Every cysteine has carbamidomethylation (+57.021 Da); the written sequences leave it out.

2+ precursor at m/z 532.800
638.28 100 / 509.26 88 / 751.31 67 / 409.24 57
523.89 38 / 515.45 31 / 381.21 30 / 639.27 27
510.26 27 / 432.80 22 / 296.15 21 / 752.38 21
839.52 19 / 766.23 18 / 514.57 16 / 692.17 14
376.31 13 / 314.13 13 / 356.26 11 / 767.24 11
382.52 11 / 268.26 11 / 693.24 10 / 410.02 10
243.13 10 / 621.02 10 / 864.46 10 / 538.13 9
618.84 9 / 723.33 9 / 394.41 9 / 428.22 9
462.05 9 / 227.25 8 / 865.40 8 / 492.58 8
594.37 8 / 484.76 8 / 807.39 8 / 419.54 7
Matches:
* EAILEDLQK[Label:13C(6)]: 99%
PTMs: a heavy SILAC label on K9 | Explained intensity: 67% | From protein: Long-chain-fatty-acid--CoA ligase 5 (Acsl5, Q8JZR0) | Residues: 617-625 | Organism: Mus musculus | Residues the ladder does not order: E1-A2, L7-K9
Matched peaks: 394.41 y3, 509.26 y4, 638.28 y5, 751.31 y6, 864.46 y7, 432.80 y7 2+, 314.13 b3, 296.15 b3-H2O, 409.24 b4-H2O, 538.13 b5-H2O, 766.23 b7-H2O, 376.31 y3-H2O or y6 2+, 523.89 prec-H2O 2+, 510.26 y4 iso1, 639.27 y5 iso1, 752.38 y6 iso1, 767.24 b7-H2O iso1

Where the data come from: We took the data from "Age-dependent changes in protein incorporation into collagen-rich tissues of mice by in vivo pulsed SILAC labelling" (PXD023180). The sample material stems from Mus musculus. Conditions of this sample: treatment: pulsed SILAC heavy lysine diet. Proteins were subjected to digestion with trypsin. Peptides were fragmented with CID. Fragment tolerance: 0.5 m/z.